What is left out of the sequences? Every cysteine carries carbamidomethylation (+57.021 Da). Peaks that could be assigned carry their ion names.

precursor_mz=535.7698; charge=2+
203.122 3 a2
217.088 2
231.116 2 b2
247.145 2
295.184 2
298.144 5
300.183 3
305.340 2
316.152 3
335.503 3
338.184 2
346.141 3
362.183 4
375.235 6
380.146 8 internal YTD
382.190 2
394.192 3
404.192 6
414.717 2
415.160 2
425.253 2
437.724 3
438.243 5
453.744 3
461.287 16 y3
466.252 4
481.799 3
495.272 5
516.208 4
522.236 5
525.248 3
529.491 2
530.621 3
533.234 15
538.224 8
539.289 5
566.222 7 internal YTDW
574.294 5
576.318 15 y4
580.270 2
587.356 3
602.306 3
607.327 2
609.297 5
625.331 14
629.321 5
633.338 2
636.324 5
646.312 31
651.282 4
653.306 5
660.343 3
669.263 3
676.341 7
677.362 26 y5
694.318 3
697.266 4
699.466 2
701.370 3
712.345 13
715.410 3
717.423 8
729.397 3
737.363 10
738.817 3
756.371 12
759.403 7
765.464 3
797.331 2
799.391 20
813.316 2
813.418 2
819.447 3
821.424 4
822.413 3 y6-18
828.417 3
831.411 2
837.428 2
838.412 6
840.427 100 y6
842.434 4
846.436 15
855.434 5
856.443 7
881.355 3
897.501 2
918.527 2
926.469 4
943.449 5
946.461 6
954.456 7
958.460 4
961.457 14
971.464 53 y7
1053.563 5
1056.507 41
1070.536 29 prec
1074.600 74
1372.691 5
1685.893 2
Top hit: VMYTDWKK
Chance of being right: 99%
Matched intensity: 33%; Backbone bonds with an ion: 5 of 7; Source protein: Alpha-1-acid glycoprotein 2 (ORM2, P19652); Taxon: Homo sapiens; Peptide ends: one end was not made by the enzyme

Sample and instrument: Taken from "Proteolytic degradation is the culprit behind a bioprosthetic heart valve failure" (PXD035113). Source species: Homo sapiens. For digestion, trypsin was used. Measurements were performed with maXis as the instrument.